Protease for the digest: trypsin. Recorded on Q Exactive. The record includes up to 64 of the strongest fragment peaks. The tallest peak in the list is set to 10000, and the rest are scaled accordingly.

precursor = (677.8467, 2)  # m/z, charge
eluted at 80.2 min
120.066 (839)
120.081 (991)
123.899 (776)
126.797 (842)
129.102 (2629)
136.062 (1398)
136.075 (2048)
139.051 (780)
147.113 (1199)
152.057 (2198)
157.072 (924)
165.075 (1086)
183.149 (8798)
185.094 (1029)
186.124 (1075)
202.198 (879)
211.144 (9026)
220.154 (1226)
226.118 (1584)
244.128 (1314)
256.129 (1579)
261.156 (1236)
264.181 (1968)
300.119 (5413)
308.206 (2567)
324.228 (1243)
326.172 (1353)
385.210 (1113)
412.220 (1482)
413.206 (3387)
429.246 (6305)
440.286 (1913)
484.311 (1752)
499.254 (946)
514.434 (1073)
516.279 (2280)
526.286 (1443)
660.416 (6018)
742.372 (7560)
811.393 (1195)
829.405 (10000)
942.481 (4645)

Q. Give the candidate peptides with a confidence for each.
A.
1. SDPLISPESPANK (99%)

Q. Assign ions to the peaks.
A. 129.102 = y1-H2O; 147.113 = y1; 183.149 = internal PL-CO; 185.094 = internal SP; 211.144 = internal PL; 244.128 = y2-NH3; 256.129 = internal SPA; 261.156 = y2; 300.119 = b3; 324.228 = internal PLI; 326.172 = internal DPL; 385.210 = a4; 412.220 = y4-NH3; 413.206 = b4; 429.246 = y4; 499.254 = y5-NH3; 516.279 = y5; 526.286 = b5; 742.372 = y7; 811.393 = y8-H2O; 829.405 = y8; 942.481 = y9

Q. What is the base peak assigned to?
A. The peak at m/z 829.405 belongs to y8, i.e. the last 8 residues (SPESPANK), charge 1+.

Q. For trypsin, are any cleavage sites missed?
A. Missed cleavages: none.

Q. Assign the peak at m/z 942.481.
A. m/z: 942.481 | Ion: y9 | Description: the last 9 residues (ISPESPANK), charge 1+